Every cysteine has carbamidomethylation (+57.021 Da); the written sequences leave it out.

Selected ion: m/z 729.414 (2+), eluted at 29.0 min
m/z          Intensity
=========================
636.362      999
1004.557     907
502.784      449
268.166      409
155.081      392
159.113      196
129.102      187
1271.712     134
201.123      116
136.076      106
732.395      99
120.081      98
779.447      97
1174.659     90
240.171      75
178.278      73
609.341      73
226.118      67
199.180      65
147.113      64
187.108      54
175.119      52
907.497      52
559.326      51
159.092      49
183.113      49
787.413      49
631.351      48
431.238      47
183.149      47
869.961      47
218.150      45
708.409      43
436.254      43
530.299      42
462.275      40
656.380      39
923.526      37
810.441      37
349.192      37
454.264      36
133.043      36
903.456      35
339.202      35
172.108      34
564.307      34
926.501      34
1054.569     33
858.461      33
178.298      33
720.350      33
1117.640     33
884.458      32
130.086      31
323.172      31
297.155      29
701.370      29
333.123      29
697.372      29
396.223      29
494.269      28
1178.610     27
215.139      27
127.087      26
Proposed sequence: SVPGLPQAVFLMAK
Confidence: confident, 99%
Alternatives: none found
Bond coverage: 12 of 13; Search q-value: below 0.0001; Source protein: Tetratricopeptide repeat protein 21B (Ttc21b, Q0HA38); Protein positions: 487-500; Species: Mus musculus; Neutral mass: 1456.813 Da; Order not fixed by the main ion series: S1-V2
What each peak is: y1 = 147.113, y2 = 218.150, y3 = 349.192, y4 = 462.275, y5 = 609.341, y6 = 708.409, y7 = 779.447, y8 = 907.497, y9 = 1004.557, y9²⁺ = 502.784, y10 = 1117.640, y10²⁺ = 559.326, y11 = 1174.659, y12 = 1271.712, y12²⁺ = 636.362, b2 = 187.108, b5 = 454.264, y1-H2O = 129.102, y1-NH3 = 130.086, y2-NH3 = 201.123, y9-NH3²⁺ = 494.269, b4-H2O = 323.172, b5-H2O = 436.254, b8-H2O = 732.395, a2 = 159.113, internal-PG-CO = 127.087, internal-PG = 155.081, internal-PQ = 226.118, internal-PGL = 268.166, internal-PQA = 297.155, internal-LPQ = 339.202, internal-GLPQ = 396.223, internal-PQAVFL = 656.380, immonium F = 120.081

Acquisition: The specimen is from Mus musculus. Sample details: material: chromatoid body from testis; genotype: Smg6 germ-cell conditional knockout (Ngn3-Cre); extract: DDX4 immunoprecipitation (chromatoid body isolation). Protein digestion was performed with trypsin. For these measurements the instrument was LTQ Orbitrap Elite and fragmentation was done by HCD.